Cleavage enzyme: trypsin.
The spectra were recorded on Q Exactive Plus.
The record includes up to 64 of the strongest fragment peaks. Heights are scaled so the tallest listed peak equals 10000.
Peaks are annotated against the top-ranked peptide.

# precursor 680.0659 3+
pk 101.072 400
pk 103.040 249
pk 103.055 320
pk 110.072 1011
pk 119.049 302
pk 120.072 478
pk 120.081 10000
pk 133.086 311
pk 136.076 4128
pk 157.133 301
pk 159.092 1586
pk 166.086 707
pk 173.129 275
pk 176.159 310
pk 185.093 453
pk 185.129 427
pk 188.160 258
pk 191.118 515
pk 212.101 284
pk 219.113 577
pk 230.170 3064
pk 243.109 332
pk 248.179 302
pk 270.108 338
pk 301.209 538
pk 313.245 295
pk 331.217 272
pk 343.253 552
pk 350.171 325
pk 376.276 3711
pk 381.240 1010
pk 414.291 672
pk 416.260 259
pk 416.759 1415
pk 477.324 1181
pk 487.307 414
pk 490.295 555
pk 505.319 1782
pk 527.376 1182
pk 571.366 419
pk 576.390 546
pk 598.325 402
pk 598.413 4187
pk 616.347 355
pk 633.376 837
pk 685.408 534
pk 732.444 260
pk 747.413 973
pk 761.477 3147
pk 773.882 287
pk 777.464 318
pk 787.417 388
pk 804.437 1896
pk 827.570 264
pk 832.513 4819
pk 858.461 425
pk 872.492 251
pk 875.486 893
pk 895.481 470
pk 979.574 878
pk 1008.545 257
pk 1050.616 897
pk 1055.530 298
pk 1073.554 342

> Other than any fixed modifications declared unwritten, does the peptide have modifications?
Yes. To report: a TMT 6/10/11-plex tag on the N-terminus and a TMT 6/10/11-plex tag on K15.

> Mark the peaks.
{"immonium F": 120.081, "b6+": 832.513, "b4+": 598.413, "immonium Y": 136.076, "y1+": 376.276, "b5+": 761.477, "intact tag": 230.170, "y5+": 804.437, "y2+": 505.319, "b3+": 527.376, "y4+": 747.413, "b8+": 1050.616, "y6+": 875.486, "b7+": 979.574, "y3+": 633.376, "b2+": 414.291, "internal AF": 219.113, "b1+": 301.209, "internal AF-CO": 191.118, "internal LA": 185.129, "y6-NH3+": 858.461, "y2-H2O+": 487.307, "immonium Q": 101.072, "y5-NH3+": 787.417, "y3-NH3+": 616.347, "internal NQ": 243.109, "internal LA-CO": 157.133}

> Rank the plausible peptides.
1. [+229.1629]-ALLAYAFALAGNQEK[+229.1629] (99%)

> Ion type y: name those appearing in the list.
y1, y2, y3, y4, y5 and y6.

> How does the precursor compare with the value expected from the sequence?
The calculated m/z is 680.0628, so the error is +4.6 ppm.